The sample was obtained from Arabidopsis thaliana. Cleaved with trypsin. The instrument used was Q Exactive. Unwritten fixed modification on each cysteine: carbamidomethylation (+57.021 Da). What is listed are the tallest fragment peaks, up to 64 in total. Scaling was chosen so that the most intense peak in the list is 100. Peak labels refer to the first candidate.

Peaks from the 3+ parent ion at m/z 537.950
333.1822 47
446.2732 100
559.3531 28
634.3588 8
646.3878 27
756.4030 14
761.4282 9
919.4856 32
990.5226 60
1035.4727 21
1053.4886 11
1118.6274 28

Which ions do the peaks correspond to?
446.2732	y4
559.3531	y5 +I
646.3878	y6 +S
761.4282	y7 +D
919.4856	y9 +GT
990.5226	y10 +A
1118.6274	y11 +K
1053.4886	b11
1035.4727	b11-H2O

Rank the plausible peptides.
TGSTFKAGTDSIISAR, probability 99%

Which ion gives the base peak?
What appears at m/z 446.2732 is y4, namely the last 4 residues (ISAR), charge 1+.

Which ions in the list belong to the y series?
y4, y5, y6, y7, y9, y10 and y11.

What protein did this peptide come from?
PLAT domain-containing protein 2 (PLAT2, Q9SIE7), residues 39 to 54 (other genes whose proteins hold it: 1).

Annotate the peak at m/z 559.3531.
m/z 559.3531 is y5: the last 5 residues (IISAR), charge 1+.